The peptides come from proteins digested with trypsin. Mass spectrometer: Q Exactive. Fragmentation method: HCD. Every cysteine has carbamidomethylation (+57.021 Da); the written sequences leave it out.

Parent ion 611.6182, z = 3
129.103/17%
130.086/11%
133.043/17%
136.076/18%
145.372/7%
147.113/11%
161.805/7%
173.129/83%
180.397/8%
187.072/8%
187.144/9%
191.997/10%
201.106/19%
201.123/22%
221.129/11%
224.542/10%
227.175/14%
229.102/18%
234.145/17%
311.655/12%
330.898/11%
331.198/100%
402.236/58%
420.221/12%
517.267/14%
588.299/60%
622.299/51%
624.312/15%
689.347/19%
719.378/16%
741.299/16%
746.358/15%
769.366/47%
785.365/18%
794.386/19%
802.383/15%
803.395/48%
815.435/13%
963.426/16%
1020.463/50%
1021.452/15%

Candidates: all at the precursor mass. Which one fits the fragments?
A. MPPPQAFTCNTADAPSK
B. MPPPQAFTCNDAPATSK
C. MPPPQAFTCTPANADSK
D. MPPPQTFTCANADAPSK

Choice A, MPPPQAFTCNTADAPSK. The number of matched b and y ions is 12 for A, 8 for B, 7 for C and 7 for D.

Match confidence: 0.99
Labelled peaks:
y1-H2O	129.103
y1-NH3	130.086
imm(C(cam))	133.043
y1	147.113
internal AD	187.072
a2	201.106
b2	229.102
y2	234.145
y3	331.198
y4	402.236
y5	517.267
y6	588.299
b6	622.299
y7	689.347
b7	769.366
y8	803.395
y9	963.426